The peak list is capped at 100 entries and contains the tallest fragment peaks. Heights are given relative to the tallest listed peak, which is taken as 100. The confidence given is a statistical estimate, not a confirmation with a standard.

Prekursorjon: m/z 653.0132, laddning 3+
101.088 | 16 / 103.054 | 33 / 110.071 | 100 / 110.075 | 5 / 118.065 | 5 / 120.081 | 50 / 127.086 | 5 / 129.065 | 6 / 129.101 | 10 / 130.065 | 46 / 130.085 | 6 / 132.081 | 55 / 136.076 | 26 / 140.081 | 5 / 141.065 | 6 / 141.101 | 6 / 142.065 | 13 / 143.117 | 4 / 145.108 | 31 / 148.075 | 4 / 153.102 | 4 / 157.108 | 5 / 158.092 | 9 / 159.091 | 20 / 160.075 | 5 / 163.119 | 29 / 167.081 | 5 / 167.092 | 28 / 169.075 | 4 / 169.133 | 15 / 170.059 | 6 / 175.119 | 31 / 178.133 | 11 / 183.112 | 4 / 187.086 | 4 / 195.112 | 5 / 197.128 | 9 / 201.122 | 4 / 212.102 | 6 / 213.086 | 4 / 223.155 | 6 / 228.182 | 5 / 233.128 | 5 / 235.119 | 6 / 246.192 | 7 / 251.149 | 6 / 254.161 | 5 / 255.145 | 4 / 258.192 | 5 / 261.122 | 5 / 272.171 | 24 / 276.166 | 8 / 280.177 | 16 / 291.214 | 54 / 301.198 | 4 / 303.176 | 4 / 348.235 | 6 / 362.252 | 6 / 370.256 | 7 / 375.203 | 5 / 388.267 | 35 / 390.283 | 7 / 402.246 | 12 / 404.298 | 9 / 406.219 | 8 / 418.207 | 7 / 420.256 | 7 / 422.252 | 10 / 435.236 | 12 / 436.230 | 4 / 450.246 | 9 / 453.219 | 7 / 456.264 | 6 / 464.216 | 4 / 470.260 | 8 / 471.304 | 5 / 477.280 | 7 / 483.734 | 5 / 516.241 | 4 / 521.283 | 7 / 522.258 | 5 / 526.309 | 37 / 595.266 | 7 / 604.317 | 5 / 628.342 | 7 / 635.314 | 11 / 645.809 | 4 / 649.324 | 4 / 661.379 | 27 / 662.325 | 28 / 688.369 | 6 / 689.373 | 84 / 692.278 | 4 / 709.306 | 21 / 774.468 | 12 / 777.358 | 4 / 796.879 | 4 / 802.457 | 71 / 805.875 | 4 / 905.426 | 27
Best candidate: (+144.10)-LGPNYLHIPVNC(+57.02)PYR
Confidence in the match: very strong, 98%
Formula: C87[13C]3H137N24[15N]O22S; Calculated mass: 1956.0162 Da; Precursor error: +0.8 ppm; Explained intensity: 38%; Bond coverage: 10 of 14; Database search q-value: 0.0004; From protein: Catalase (CAT, P04040); Protein positions: 366-380; Protein's organism: Homo sapiens
Marked peaks: 175.119 = y1; 435.236 = y3; 595.266 = y4; 709.306 = y5; 905.426 = y7; 453.219 = y7++; 258.192 = b1; 526.309 = b4; 689.373 = b5; 802.457 = b6; 470.260 = b7++; 157.108 = y1-H2O; 158.092 = y1-NH3; 418.207 = y3-NH3; 692.278 = y5-NH3; 661.379 = a5; 110.071 = imm H; 136.076 = imm Y; 145.108 = intact tag

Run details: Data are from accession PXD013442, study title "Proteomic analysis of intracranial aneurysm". Derived from Homo sapiens. Conditions of this sample: material: brain vessel tissue; groups in itraq mix: control and three intracranial aneurysm subgroups (pooled). The enzyme used for digestion was trypsin. The fragmentation method was HCD, and the measurements were made on LTQ Orbitrap.